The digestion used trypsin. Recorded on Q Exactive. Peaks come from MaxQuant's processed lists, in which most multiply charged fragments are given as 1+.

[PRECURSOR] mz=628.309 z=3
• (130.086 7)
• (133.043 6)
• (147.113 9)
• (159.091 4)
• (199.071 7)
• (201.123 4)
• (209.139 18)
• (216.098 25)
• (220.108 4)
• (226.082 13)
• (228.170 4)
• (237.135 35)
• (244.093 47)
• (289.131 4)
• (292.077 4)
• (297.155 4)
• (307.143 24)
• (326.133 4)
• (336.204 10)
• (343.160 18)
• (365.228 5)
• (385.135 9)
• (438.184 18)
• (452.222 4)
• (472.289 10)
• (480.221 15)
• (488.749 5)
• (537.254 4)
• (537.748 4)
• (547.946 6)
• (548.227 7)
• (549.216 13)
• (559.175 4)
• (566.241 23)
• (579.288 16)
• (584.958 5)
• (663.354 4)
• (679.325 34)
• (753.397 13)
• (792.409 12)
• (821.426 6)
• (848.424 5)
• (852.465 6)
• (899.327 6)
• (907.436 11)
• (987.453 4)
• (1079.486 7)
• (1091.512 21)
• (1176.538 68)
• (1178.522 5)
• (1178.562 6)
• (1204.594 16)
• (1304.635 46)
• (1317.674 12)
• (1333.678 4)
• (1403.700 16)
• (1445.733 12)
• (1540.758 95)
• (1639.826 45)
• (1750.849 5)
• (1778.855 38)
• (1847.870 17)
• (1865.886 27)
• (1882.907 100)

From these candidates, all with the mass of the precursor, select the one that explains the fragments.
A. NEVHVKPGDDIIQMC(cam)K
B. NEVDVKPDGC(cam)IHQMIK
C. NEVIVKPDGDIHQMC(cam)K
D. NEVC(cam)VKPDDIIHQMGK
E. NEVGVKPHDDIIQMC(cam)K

A - NEVHVKPGDDIIQMC(cam)K. The number of matched b and y ions is 22 for A, 5 for B, 10 for C, 5 for D and 16 for E.

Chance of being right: 0.99
Annotated peaks:
- 130.086: y1-NH3
- 133.043: imm(C(cam))
- 147.113: y1
- 209.139: internal VH-CO
- 216.098: a2
- 226.082: b2-H2O
- 228.170: internal VK
- 237.135: internal VH
- 244.093: b2
- 289.131: y2-H2O
- 292.077: internal MC(cam)
- 307.143: y2
- 326.133: b3-NH3
- 336.204: internal VHV
- 343.160: b3
- 365.228: internal HVK
- 385.135: internal PGDD
- 438.184: y3
- 452.222: a4
- 480.221: b4
- 488.749: b9++
- 537.254: b10-H2O++
- 537.748: b10-NH3++
- 548.227: y4-H2O
- 549.216: y4-NH3
- 566.241: y4
- 579.288: b5
- 679.325: y5
- 792.409: y6
- 907.436: y7
- 1079.486: y9
- 1091.512: b10
- 1176.538: y10
- 1204.594: b11
- 1304.635: y11
- 1317.674: b12
- 1403.700: y12
- 1445.733: b13
- 1540.758: y13
- 1639.826: y14
- 1750.849: y15-H2O
- 1882.907: precursor